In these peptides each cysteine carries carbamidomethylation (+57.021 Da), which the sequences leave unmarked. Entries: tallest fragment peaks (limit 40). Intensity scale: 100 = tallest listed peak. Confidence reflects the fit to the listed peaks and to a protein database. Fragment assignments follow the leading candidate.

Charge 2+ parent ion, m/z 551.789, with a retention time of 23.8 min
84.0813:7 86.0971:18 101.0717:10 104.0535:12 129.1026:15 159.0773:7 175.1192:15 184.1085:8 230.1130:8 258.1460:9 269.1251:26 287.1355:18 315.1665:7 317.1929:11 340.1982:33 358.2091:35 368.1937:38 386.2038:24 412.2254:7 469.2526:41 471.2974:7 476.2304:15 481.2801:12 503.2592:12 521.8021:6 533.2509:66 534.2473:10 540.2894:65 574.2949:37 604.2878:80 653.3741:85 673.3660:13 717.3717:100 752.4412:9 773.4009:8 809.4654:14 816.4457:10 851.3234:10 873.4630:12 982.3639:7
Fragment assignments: {"86.0971": "imm(L/I)", "101.0717": "a2+", "104.0535": "imm(M)", "159.0773": "int. GT", "175.1192": "y1+", "230.1130": "b3+", "258.1460": "int. TGV", "269.1251": "b4-H2O+", "287.1355": "b4+", "315.1665": "int. GTGV", "358.2091": "a5+", "368.1937": "b5-H2O+", "386.2038": "b5+", "469.2526": "y5-CH4SO+", "476.2304": "y4+", "481.2801": "b6-H2O+", "533.2509": "y5+", "540.2894": "y6-CH4SO+", "604.2878": "y6+", "653.3741": "y7-CH4SO+", "717.3717": "y7+", "752.4412": "y8-CH4SO+", "809.4654": "y9-CH4SO+", "816.4457": "y8+", "873.4630": "y9+"}
Ranking:
#1 AGTGVIAGGPM[+15.9949]R	99%
Modifications: oxidation on M11
Monoisotopic mass: 1101.5601 Da
Matched intensity: 79%
Backbone bonds with an ion: 7 of 11
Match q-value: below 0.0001
Measured neutral mass: 1101.563 Da
Stretches of unproven order: A1-T3, G9-M11

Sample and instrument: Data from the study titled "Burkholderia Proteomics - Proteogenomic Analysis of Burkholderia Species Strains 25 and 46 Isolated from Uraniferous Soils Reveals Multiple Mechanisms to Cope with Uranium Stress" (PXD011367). The material is from Burkholderia sp. H5.7(2011). Protein digestion was performed with trypsin. Spectra were acquired on Q Exactive.